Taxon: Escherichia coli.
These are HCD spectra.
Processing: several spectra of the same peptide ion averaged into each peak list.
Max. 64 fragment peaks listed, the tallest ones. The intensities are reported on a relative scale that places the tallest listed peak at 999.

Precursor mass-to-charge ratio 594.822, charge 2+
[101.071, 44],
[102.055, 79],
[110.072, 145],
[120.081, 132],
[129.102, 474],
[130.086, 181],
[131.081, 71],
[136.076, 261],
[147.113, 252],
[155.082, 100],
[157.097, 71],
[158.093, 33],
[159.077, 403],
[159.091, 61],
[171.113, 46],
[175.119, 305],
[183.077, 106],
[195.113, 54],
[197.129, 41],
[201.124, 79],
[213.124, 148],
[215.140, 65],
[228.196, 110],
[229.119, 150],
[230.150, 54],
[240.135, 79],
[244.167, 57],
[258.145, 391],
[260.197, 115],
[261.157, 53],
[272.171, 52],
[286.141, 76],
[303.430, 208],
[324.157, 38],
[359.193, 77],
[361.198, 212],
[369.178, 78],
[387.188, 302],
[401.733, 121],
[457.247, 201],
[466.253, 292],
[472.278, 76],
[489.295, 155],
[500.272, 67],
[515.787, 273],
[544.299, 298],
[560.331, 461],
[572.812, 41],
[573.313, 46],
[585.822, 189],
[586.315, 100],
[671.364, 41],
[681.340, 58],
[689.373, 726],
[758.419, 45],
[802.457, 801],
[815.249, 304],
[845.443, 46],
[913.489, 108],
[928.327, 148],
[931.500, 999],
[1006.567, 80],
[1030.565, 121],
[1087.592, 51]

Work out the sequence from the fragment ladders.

Given a precursor m/z of 594.822 and a charge of 2+, the neutral mass equals 1187.629 Da.

From the C-terminus, the y series, with water plus one proton (19.018) as its origin:
y1 175.119: +156.101 = R
y2 361.198: +186.079 = W
y3 489.295: +128.097 = K
y4 560.331: +71.036 = A
y5 689.373: +129.042 = E
y6 802.457: +113.084 = L/I
y7 931.500: +129.043 = E
y8 1030.565: +99.065 = V
y9 1087.592: +57.027 = G
Taking the last y ion from MH+ leaves 101.04 = T

b-ion ladder, read starting at the N-terminus, from a single proton (1.007):
b2 159.077: +158.070 = a mass that would fit A + S, or G + T
b3 258.145: +99.068 = V
b4 387.188: +129.043 = E
b5 500.272: +113.084 = L/I

The spectrum matches TGVELEAKWR, whose calculated mass is 1187.630 Da. The steps do not tell L from I, so the letters chosen there are not shown by the ladders.

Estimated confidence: secure
Peak labels:
175.12 y1
361.20 y2
489.30 y3
560.33 y4
689.37 y5
802.46 y6
401.73 y6^2
931.50 y7
466.25 y7^2
1030.57 y8
515.79 y8^2
1087.59 y9
544.30 y9^2
159.08 b2
258.15 b3
387.19 b4
500.27 b5
158.09 y1-NH3
671.36 y5-H2O
913.49 y7-H2O
457.25 y7-H2O^2
240.14 b3-H2O
369.18 b4-H2O
131.08 a2
230.15 a3
359.19 a4
472.28 a5
585.82 precursor-H2O^2
586.32 precursor-NH3^2
129.10 int(GV-CO)
157.10 int(GV)
201.12 int(VE-CO)
229.12 int(VE)
286.14 int(GVE)
102.06 immonium E
159.09 immonium W